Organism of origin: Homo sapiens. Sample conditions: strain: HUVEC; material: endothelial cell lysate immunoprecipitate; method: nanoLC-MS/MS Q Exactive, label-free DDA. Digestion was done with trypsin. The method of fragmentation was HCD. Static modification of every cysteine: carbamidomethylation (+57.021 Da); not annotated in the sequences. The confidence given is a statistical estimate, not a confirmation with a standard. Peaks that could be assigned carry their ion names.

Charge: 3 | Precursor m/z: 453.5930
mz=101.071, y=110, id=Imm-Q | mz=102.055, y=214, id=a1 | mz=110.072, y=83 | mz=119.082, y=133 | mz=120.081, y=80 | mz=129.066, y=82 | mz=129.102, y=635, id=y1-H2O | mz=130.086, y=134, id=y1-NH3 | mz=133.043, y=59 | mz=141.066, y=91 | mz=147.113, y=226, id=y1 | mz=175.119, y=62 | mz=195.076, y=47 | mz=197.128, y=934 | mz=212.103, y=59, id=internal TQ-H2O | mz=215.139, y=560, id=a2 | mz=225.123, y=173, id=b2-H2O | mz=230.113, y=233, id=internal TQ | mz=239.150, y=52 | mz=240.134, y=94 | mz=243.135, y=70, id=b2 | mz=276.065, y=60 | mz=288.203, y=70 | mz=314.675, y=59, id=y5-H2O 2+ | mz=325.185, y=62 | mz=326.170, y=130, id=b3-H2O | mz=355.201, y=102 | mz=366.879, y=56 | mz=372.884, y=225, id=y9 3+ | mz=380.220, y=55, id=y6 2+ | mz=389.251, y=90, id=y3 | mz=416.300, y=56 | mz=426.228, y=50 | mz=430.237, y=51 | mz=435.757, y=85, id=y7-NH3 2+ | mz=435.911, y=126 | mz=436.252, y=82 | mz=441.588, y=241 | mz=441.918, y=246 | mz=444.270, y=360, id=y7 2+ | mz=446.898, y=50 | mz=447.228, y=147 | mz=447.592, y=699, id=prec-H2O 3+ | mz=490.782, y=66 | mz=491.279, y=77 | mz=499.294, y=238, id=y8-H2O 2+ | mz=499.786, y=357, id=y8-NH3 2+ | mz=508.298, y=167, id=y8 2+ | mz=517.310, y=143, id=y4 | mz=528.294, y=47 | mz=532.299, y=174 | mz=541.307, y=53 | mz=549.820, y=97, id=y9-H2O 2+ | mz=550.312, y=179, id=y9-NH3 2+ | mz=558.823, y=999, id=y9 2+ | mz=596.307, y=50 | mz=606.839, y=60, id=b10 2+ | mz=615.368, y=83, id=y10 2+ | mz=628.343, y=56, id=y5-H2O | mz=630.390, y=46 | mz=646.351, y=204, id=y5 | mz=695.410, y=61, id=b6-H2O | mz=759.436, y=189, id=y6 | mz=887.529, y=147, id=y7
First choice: ELTQKLEQNKK
How sure: high, 99%
Chemical formula: C58H103N17O20 | Protein: Leucine zipper protein 1 (LUZP1, Q86V48) | Protein positions: 213-223 | Organism: Homo sapiens | Observed mass: 1357.757 Da | Order taken from the database: N9-K10